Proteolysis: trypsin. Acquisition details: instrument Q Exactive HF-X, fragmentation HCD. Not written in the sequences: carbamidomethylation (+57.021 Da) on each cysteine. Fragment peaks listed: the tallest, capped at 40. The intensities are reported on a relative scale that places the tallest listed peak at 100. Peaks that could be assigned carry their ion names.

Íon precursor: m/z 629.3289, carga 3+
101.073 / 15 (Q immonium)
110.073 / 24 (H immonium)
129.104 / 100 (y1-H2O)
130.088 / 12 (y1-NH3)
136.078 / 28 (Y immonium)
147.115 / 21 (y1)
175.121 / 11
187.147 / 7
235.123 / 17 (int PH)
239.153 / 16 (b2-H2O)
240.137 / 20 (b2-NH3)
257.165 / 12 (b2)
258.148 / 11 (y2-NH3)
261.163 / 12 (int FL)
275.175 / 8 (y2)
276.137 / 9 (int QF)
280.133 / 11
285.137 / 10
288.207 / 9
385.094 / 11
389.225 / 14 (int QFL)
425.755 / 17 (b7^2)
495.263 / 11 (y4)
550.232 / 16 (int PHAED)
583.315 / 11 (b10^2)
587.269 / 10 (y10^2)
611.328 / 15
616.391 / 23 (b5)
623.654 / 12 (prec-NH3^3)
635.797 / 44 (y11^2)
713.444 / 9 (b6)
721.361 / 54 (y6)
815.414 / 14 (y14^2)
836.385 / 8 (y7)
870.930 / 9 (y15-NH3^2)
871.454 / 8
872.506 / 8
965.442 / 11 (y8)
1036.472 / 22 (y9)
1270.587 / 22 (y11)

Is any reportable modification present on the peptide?
Modifications to report: none.

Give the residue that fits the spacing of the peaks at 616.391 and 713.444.
The step is 97.053; proline (P) has residue mass 97.053 and matches it.

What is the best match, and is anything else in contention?
#1 KQFLVPHAEDPEGYQK: very high

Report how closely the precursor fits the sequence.
Calculated m/z: 629.3196; error: +14.8 ppm.

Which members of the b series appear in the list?
b2, b5, b6, b7 and b10.